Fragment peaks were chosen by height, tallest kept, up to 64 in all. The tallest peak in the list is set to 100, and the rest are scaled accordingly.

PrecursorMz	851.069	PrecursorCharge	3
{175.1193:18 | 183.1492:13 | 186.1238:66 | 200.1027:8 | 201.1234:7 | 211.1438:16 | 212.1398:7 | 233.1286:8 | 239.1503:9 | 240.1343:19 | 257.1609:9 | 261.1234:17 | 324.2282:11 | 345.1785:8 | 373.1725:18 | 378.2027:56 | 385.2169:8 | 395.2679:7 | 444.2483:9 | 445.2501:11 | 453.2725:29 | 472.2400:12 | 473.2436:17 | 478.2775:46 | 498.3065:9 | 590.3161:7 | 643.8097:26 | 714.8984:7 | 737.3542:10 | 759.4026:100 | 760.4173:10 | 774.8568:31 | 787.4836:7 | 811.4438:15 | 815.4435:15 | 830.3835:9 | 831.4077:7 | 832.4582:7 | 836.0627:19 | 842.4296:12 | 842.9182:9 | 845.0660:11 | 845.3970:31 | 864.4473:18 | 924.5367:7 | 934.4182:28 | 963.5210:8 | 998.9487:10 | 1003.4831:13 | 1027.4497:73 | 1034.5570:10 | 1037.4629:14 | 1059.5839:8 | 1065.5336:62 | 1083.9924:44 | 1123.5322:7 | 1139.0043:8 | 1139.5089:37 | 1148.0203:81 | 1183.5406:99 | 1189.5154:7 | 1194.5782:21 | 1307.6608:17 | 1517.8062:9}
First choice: K(cam)AQLGEGFDFDRETYGSDGVFR - moderate, 80%; alternatively (cam)-KAQLGEGFDFDRETYGSDGVFR - very low, 10%
These differ only in where the modification sits.
Neutral mass: 2550.185 Da
Annotated peaks, assuming the first:
175.1193 y1
200.1027 int AQ
239.1503 b2-H2O
240.1343 b2-NH3
257.1609 b2
385.2169 b3
478.2775 y4
498.3065 b4
643.8097 y11(2+)
737.3542 y7
774.8568 y13(2+)
845.0660 p-H2O(3+)
845.3970 p-NH3(3+)
934.4182 y16(2+)
1003.4831 b9
1027.4497 y18(2+)
1037.4629 b18(2+)
1083.9924 y19(2+)
1139.5089 y20-NH3(2+)
1148.0203 y20(2+)
1183.5406 y21(2+)

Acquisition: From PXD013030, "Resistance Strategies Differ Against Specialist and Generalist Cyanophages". Recorded for this sample: organism: Synechococcus; treatment: cyanophage infection. Enzymatic digestion was performed using trypsin. The instrument in this experiment was Q Exactive; ions were fragmented by HCD.